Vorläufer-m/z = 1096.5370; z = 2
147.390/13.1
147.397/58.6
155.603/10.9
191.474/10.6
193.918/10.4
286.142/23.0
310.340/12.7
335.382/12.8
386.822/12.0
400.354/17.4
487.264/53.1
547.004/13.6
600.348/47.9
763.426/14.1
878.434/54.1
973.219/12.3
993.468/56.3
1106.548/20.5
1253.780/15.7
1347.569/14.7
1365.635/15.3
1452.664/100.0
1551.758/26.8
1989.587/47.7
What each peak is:
487.26,y4
600.35,y5 +L
878.43,y7 +YD
993.47,y8 +N(deam)
1106.55,y9 +I
1365.64,y11 +C(cam)V
1452.66,y12 +S
1551.76,y13 +V
286.14,b3 +GID
Best candidate: GIDVQQVSC(cam)VIN(deam)YDLPTNR
Reliability: 0.99
Modifications: carbamidomethylation on C9 and deamidation on N12
Elemental formula: C93H150N26O33S
Calculated mass: 2191.0579 Da
Backbone bonds with an ion: 9 of 18
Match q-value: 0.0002

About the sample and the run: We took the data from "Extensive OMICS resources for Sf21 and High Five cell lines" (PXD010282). Species listed for the study: Spodoptera frugiperda and Trichoplusia ni. Sample conditions: strain: High Five; material: cells; extract: tryptic peptides, high pH reversed-phase prefractionated; method: MaxQuant Andromeda peak list, HCD FTMS. For digestion, trypsin was used. Peaks come from MaxQuant's processed lists, in which most multiply charged fragments are given as 1+.